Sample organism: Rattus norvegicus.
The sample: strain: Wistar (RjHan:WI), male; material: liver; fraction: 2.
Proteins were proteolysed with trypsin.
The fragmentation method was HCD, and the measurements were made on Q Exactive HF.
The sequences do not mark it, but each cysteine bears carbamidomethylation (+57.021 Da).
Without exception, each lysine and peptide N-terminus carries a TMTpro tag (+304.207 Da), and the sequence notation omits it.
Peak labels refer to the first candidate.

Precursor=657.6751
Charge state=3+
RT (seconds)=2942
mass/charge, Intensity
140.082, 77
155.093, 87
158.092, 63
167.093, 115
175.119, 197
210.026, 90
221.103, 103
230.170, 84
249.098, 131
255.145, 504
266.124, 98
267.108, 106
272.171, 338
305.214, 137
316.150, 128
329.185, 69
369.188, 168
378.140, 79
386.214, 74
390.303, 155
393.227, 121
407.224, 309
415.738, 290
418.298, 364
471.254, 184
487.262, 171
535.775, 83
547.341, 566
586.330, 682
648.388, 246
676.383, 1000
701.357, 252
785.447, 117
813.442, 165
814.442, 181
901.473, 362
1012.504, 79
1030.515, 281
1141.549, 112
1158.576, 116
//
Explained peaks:
175.119 → y1 +R
272.171 → y2 +P
386.214 → y3 +N
487.262 → y4 +T
586.330 → y5 +V
701.357 → y6 +D
814.442 → y7 +L
901.473 → y8 +S
1030.515 → y9 +E
1158.576 → y10 +Q
418.298 → b1 +I
547.341 → b2 +E
676.383 → b3 +E
813.442 → b4 +H
407.224 → b4^2+
471.254 → b5^2+ +Q
535.775 → b6^2+ +E
158.092 → y1-NH3
255.145 → y2-NH3
369.188 → y3-NH3
1012.504 → y9-H2O
1141.549 → y10-NH3
390.303 → a1
648.388 → a3
785.447 → a4
249.098 → int(EH-H2O)
266.124 → int(HQ)
267.108 → int(EH)
316.150 → int(SLD)
305.214 → tag ion
Call: IEEHQESLDVTNPR 99%
PTMs: only the fixed ones | Calculated mass: 1970.0030 Da | Intensity explained: 87% | Bond coverage: 13 of 13 | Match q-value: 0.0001 | Neutral mass: 1970.003 Da